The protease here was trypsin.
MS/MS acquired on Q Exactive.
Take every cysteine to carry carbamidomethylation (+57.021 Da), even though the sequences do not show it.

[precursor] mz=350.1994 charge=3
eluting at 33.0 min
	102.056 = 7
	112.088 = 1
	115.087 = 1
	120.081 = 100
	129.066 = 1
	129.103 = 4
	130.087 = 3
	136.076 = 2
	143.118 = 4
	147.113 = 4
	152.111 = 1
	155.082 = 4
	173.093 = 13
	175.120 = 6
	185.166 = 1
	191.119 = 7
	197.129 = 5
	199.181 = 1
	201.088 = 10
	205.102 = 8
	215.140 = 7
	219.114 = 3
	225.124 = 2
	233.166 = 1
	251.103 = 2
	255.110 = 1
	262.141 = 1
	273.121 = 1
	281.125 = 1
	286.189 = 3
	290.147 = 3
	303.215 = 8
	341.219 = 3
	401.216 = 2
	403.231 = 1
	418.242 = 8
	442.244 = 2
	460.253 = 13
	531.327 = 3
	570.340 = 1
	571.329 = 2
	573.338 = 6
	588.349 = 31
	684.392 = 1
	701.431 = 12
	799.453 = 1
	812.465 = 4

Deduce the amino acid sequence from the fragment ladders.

Precursor m/z = 350.1994, charge = 3+, neutral mass = 1047.576 Da.

In the y series, reading runs from the C-terminus and begins at water plus a proton (19.018):
y1 147.113: +128.095 = K
y2 303.215: +156.102 = R
y3 418.242: +115.027 = D
y4 531.327: +113.085 = L/I
y5 588.349: +57.022 = G
y6 701.431: +113.082 = L/I
Last y ion to whole peptide (MH+): 347.15 = residues not identified by this step

So far the sequence reads [347.15]LGLDRK, with masses in place of the unread parts. L is written for L/I.

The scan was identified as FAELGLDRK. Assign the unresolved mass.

The gap of 347.15 is FAE, calculated 347.148.
Peptide mass: 1047.571 Da (calculated).

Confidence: 99%
Annotated peaks:
102.06,E immonium
112.09,R-NH3 immonium
120.08,F immonium
129.10,y1-H2O
130.09,y1-NH3
147.11,y1
152.11,y2++
173.09,int. AE-CO
191.12,a2
201.09,int. AE
219.11,b2
286.19,y2-NH3
303.22,y2
401.22,y3-NH3
418.24,y3
442.24,int. GLDR
531.33,y4
570.34,y5-H2O
588.35,y5
701.43,y6
812.47,y7-H2O